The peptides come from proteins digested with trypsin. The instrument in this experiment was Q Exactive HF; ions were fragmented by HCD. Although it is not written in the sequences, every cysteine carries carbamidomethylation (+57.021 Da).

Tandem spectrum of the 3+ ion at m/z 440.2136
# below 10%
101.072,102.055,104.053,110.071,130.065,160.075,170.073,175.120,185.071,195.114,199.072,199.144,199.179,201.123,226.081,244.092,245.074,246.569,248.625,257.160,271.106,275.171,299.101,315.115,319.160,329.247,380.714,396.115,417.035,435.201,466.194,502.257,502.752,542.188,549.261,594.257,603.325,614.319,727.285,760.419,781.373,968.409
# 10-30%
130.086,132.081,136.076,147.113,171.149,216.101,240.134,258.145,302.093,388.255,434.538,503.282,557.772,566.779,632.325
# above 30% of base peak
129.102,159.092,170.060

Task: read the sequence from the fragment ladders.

For the precursor at m/z 440.2136 in charge state 3+, the neutral mass is 1317.619 Da.

The y ladder begins at 19.018 (water plus a proton) and is read from the C-terminus:
y1 147.113: +128.095 = K
y2 275.171: +128.058 = Q
y3 388.255: +113.084 = L/I
y4 503.282: +115.027 = D
y5 632.325: +129.043 = E
y6 760.419: +128.094 = K
From the last y ion to the intact peptide (MH+): 558.21 = residues left unassigned

Together the steps give (558.21 Da)KEDLQK, with each open stretch written as its mass. L is written for L/I.

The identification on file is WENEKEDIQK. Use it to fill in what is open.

WENE accounts for the 558.21 gap (calc. 558.207).
Whole peptide: calculated 1317.620 Da, measured 1317.619.

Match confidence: 99%
Fragment annotation:
101.07 immonium Q
102.06 immonium E
129.10 y1-H2O
130.09 y1-NH3
147.11 y1
159.09 immonium W
226.08 int. EN-H2O
244.09 int. EN
257.16 y2-H2O
258.15 y2-NH3
275.17 y2
380.71 y6^2
388.26 y3
434.54 parent-NH3^3
466.19 b7^2
502.26 y8^2
503.28 y4
542.19 b4-NH3
557.77 y9-H2O^2
566.78 y9^2
614.32 y5-H2O
632.33 y5
760.42 y6